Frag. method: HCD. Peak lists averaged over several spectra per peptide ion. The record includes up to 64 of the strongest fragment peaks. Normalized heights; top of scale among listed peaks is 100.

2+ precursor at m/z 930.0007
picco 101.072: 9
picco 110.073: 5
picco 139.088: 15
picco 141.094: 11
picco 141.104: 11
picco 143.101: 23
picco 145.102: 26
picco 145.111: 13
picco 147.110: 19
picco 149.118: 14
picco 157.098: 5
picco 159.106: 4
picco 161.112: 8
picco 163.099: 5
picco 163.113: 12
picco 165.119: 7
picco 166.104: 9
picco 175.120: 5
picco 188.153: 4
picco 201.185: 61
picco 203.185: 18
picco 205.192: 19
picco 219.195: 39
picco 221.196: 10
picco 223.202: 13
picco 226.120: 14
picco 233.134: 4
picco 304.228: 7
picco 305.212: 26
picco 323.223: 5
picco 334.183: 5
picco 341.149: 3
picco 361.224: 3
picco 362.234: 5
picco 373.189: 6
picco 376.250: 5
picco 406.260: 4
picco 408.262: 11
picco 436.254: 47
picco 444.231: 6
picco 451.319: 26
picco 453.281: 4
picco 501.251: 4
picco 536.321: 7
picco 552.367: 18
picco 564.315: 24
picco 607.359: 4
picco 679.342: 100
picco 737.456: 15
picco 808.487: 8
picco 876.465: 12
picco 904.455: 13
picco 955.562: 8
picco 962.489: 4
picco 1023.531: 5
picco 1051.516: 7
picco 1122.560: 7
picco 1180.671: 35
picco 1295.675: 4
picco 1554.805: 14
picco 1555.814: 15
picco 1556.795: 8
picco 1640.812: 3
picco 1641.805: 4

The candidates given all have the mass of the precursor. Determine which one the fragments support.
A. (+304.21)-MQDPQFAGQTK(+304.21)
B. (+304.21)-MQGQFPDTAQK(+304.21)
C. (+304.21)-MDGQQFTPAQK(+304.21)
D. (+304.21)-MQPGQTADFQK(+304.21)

Chosen: A ((+304.21)-MQDPQFAGQTK(+304.21)). The b and y ion matches total 12 for A, 4 for B, 2 for C and 4 for D.

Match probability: 99%
Matched peaks: 679.342 [b3+] | 436.254 [b1+] | 1180.671 [y8+] | 451.319 [y1+] | 305.212 [whole tag] | 564.315 [b2+] | 552.367 [y2+] | 737.456 [y4+] | 904.455 [b5+] | 876.465 [a5+] | 408.262 [a1+] | 101.072 [Imm-Q] | 808.487 [y5+] | 955.562 [y6+] | 1122.560 [b7+] | 536.321 [a2+] | 1051.516 [b6+] | 373.189 [PQF internal] | 444.231 [PQFA internal] | 1023.531 [a6+] | 501.251 [PQFAG internal] | 341.149 [QDP internal]